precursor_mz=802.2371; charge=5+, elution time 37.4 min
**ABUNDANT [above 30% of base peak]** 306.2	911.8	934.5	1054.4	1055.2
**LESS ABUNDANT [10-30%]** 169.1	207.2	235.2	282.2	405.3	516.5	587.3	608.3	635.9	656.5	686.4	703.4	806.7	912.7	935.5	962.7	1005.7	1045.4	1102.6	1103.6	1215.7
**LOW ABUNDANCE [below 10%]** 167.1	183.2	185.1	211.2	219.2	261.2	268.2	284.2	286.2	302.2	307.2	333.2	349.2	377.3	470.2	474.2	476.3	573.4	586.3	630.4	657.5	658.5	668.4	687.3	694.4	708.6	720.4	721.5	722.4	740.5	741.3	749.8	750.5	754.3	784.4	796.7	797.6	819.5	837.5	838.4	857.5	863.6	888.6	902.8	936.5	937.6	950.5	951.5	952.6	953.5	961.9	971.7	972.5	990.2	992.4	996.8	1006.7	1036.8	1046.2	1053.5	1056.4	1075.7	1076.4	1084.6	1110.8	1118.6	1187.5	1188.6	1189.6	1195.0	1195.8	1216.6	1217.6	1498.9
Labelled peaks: 207.2 is a2, 235.2 is b2, 306.2 is b3, 333.2 is y3, 405.3 is b4, 470.2 is y4, 573.4 is b6, 668.4 is b7-H2O, 686.4 is b7, 687.3 is b7 iso1, 703.4 is y6-NH3 or y19^3, 720.4 is y6, 806.7 is y14^2, 857.5 is y7, 911.8 is y16^2, 971.7 is y8, 1005.7 is y18^2, 1045.4 is y19-H2O^2, 1054.4 is y19^2, 1110.8 is y20^2, 1195.0 is y22^2, 1498.9 is y13
Best hit: SFAVPAIPPPGPPLYDPALPSTPLLSQQALNHHIHSVK
Chance of being right: 99%
Other contenders: nothing close
Modified residues: none
Chemical formula: C187H288N48O50
Calculated mass: 4006.1469 Da
Error: +0.6 ppm
Matched intensity: 38%
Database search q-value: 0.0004
Measured neutral mass: 4006.149 Da
Residues whose order the peaks leave open: S1-F2, P5-A6, P8-D16, P17-A18, S21-T22, P23-L24, S26-L30, H33-I34, S36-K38

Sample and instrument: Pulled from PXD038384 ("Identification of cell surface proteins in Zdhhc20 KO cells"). The material is from Mus musculus. Conditions of this sample: material: pancreatic cancer cells; genotype: wild type (parental); extract: cell surface biotinylation enrichment. The proteins were cleaved with trypsin. Run on Orbitrap Fusion Lumos, fragmented with HCD. MS2 resolution: low (0.5 m/z tolerance).